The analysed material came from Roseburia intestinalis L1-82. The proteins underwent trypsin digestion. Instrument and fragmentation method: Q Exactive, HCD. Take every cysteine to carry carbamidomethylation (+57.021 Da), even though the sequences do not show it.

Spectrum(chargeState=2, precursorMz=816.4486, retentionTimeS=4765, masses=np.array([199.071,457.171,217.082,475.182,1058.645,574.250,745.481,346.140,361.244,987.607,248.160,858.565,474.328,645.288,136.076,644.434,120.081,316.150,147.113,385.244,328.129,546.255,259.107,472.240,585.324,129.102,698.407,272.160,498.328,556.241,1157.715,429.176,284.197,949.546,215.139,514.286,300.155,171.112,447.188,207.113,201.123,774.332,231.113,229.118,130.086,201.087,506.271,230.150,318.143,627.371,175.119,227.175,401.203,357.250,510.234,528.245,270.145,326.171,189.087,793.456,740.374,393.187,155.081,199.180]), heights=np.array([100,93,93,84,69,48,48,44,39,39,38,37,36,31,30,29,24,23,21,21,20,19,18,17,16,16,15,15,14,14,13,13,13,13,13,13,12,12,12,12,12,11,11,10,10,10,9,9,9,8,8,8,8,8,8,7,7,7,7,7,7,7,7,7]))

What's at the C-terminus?
Lysine (K)

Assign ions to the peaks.
199.071 int. SE-18 | 457.171 b4-18 | 217.082 int. SE | 475.182 b4 | 1058.645 y10 | 574.250 b5 | 745.481 y7 | 346.140 b3 | 361.244 y3 | 987.607 y9 | 248.160 y2 | 858.565 y8 | 474.328 y4 | 645.288 b6 | 644.434 y6 | 120.081 F immonium | 316.150 int. SEV | 147.113 y1 | 385.244 int. ITGI | 328.129 b3-18 | 546.255 a5 | 259.107 b2 | 129.102 y1-18 | 272.160 int. ITG | 556.241 b5-18 | 1157.715 y11 | 284.197 int. GII | 215.139 int. IT | 300.155 int. EVA | 171.112 int. VA | 447.188 a4 | 201.123 int. EV-28 | 774.332 b7 | 231.113 a2 | 229.118 int. EV | 130.086 y1-17 | 201.087 int. AE | 230.150 y2-18 | 318.143 a3 | 227.175 int. II | 401.203 int. EITG | 189.087 int. SE-28 | 199.180 int. II-28

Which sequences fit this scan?
(-17.03)-QFSEVAEITGIILTK, probability 99%